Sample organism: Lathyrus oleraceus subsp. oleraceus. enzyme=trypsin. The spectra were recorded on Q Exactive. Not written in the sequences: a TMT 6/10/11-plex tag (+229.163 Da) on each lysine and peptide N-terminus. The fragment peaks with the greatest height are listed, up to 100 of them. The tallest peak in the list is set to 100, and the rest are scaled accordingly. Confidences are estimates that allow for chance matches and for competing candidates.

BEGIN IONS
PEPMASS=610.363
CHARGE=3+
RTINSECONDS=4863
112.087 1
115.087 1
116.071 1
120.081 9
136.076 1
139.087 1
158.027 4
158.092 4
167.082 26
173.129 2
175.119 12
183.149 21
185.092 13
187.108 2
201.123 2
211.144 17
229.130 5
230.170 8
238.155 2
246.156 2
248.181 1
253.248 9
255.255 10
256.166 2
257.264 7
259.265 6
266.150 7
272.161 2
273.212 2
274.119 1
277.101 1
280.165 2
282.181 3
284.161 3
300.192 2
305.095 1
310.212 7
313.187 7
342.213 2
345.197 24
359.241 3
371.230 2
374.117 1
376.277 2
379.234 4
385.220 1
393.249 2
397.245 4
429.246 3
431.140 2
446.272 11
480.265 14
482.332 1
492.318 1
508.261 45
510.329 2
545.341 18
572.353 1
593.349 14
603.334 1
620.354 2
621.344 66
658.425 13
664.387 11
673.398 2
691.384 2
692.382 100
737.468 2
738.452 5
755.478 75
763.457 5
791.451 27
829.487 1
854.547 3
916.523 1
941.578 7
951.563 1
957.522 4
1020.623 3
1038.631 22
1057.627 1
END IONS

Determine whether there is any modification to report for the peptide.
None to report.

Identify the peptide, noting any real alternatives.
DYLAVPSVPLVSLAR (secure, 99%)

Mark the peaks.
175.119 → y1 +R
246.156 → y2 +A
359.241 → y3 +L
446.272 → y4 +S
545.341 → y5 +V
658.425 → y6 +L
755.478 → y7 +P
854.547 → y8 +V
941.578 → y9 +S
1038.631 → y10 +P
345.197 → b1 +D
508.261 → b2 +Y
621.344 → b3 +L
692.382 → b4 +A
791.451 → b5 +V
158.092 → y1-NH3
229.130 → y2-NH3
342.213 → y3-NH3
429.246 → y4-NH3
737.468 → y7-H2O
738.452 → y7-NH3
1020.623 → y10-H2O
603.334 → b3-H2O
957.522 → b7-H2O
480.265 → a2
593.349 → a3
664.387 → a4
763.457 → a5
167.082 → PS-H2O internal
173.129 → SL-CO internal
183.149 → PL-CO internal
185.092 → PS internal
187.108 → SV internal
201.123 → SL internal
211.144 → PL internal
266.150 → VPS-H2O internal
272.161 → SLA internal
282.181 → LVS-H2O internal
284.161 → VPS internal
300.192 → LVS internal
310.212 → VPL internal
371.230 → VSLA internal
397.245 → SVPL internal
510.329 → PLVSL internal
112.087 → immonium R-NH3
136.076 → immonium Y
230.170 → cleaved tag

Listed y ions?
y1, y2, y3, y4, y5, y6, y7, y8, y9 and y10.

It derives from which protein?
Ferritin-1, chloroplastic (P19975, Pisum sativum), residues 66 to 80 (other genes whose proteins hold it: 1).

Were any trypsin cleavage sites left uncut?
None were missed.